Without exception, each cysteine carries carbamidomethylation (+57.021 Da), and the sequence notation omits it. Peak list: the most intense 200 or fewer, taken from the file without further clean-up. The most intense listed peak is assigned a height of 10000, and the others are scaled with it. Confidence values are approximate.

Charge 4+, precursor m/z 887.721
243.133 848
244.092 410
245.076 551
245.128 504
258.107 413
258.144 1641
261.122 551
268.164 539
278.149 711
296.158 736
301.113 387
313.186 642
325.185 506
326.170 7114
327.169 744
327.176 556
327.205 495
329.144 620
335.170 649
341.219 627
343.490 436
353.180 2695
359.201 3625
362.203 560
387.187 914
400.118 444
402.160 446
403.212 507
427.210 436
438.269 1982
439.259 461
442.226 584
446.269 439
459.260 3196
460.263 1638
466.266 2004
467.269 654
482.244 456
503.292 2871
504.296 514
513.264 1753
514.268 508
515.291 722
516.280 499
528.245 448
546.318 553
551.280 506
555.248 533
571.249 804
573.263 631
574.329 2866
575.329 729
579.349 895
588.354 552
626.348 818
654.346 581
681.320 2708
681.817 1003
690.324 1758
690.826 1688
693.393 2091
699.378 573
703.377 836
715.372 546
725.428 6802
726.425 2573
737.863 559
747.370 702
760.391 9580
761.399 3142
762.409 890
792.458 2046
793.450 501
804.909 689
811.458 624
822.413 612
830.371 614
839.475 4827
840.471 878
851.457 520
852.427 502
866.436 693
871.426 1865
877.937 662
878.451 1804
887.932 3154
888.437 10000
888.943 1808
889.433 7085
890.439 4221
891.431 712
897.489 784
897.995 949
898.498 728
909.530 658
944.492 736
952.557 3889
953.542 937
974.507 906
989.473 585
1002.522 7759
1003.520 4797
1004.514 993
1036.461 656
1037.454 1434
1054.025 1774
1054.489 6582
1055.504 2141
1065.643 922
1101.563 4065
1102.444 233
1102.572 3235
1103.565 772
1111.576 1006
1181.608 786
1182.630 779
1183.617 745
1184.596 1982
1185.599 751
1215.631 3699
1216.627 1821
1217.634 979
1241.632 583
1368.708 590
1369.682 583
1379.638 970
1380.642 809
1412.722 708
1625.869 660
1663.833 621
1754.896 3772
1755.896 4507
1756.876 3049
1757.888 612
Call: SGLEWCIVRPGGLTVEPPTGIINVIEGEAGSIAR [0.90]
Molecular formula: C156H255N43O49S; Monoisotopic mass: 3546.8505 Da; Intensity explained: 40%; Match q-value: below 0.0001; Source protein: NAD(P)-binding domain-containing protein (PHATRDRAFT_42659, B7FP35); Order not fixed by the main ion series: S1-L3, C6-R9, P10-V15, P17-G20, N23-V24, I25-E26, S31-R34
Peak assignments: 258.107 (int GEA) | 258.144 (b3) | 278.149 (int PPT-H2O) | 296.158 (int PPT) | 325.185 (int PGGL) | 326.170 (int VEP) | 327.176 (int VEP isotope) | 341.219 (int IIN) | 353.180 (int PPTG) | 387.187 (b4) | 446.269 (y4) | 466.266 (int PPTGI) | 467.269 (int PPTGI isotope) | 503.292 (y5) | 504.296 (y5 isotope) | 551.280 (b9^2) | 555.248 (b5-H2O) | 573.263 (b5) | 574.329 (y6) | 575.329 (y6 isotope) | 579.349 (int PPTGII) | 703.377 (y7) | 760.391 (y8) | 761.399 (y8 isotope) | 762.409 (y8 2nd isotope) | 804.909 (b15-NH3^2) | 871.426 (y9-H2O) | 877.937 (b16^2) | 897.489 (y18^2) | 897.995 (y18^2 isotope) | 898.498 (y18^2 2nd isotope) | 1002.522 (y10) | 1003.520 (y10 isotope) | 1054.025 (b20^2) | 1101.563 (b9) | 1102.572 (b9 isotope) | 1215.631 (y12) | 1216.627 (y12 isotope) | 1217.634 (y12 2nd isotope) | 1625.869 (b15) | 1754.896 (b16) | 1755.896 (b16 isotope)

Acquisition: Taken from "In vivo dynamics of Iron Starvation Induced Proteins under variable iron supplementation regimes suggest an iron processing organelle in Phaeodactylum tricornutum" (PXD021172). Source species: Phaeodactylum tricornutum. Sample details: material: cells. The proteins were cleaved with trypsin. Instrument of acquisition: Q Exactive Plus.